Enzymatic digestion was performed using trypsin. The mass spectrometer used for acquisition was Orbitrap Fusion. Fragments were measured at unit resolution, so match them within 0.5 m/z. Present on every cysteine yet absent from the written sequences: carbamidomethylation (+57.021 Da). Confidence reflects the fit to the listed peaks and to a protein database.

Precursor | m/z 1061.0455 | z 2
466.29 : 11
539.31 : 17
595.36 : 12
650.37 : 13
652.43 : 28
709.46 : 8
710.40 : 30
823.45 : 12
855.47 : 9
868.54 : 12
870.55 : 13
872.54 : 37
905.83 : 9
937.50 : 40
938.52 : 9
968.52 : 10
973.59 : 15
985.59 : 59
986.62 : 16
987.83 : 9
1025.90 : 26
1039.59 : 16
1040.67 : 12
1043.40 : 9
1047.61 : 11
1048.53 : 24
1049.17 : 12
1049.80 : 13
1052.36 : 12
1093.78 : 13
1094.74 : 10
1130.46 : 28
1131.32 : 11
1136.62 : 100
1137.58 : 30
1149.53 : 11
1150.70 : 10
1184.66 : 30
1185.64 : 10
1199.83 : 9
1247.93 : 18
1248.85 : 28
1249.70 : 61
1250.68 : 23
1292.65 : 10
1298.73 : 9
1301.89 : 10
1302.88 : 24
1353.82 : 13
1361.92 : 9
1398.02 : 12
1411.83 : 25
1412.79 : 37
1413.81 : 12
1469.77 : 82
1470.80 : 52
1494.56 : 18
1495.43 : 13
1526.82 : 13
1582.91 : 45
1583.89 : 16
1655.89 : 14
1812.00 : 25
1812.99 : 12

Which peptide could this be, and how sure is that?
DPVNILGYIAQNIDEGVYK
Assignment confidence: 99%

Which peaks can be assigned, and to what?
[(1136.62, "y(10)+"), (1469.77, "y(13)+"), (1249.70, "y(11)+"), (985.59, "b(9)+"), (1470.80, "y(13)+ M+1"), (1582.91, "y(14)+"), (937.50, "y(8)+"), (1412.79, "y(12)+"), (872.54, "b(8)+"), (1137.58, "y(10)+ M+1"), (710.40, "y(6)+"), (1184.66, "b(11)+"), (652.43, "b(6)+"), (1812.00, "b(17)+"), (1411.83, "b(13)+"), (1048.53, "y(9)-NH3+"), (1250.68, "y(11)+ M+1"), (539.31, "b(5)+"), (1583.89, "y(14)+ M+1"), (986.62, "b(9)+ M+1"), (1039.59, "b(10)-NH3+"), (1655.89, "b(15)+"), (1526.82, "b(14)+"), (1052.36, "precursor-H2O++"), (823.45, "y(7)+"), (1040.67, "b(10)-NH3+ M+1"), (1413.81, "y(12)+ M+1"), (595.36, "y(5)+"), (1812.99, "b(17)+ M+1"), (1047.61, "y(9)-H2O+"), (466.29, "y(4)+"), (1185.64, "b(11)+ M+1"), (968.52, "b(9)-NH3+"), (1298.73, "b(12)+"), (855.47, "b(8)-NH3+"), (938.52, "y(8)+ M+1"), (709.46, "b(7)+")]

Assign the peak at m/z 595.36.
The signal at m/z 595.36 is annotated y(5)+: the last 5 residues (EGVYK), charge 1+.

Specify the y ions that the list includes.
y4, y5, y6, y7, y8, y10, y11, y12, y13 and y14.

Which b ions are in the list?
b5, b6, b7, b8, b9, b11, b12, b13, b14, b15 and b17.

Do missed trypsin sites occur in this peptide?
No.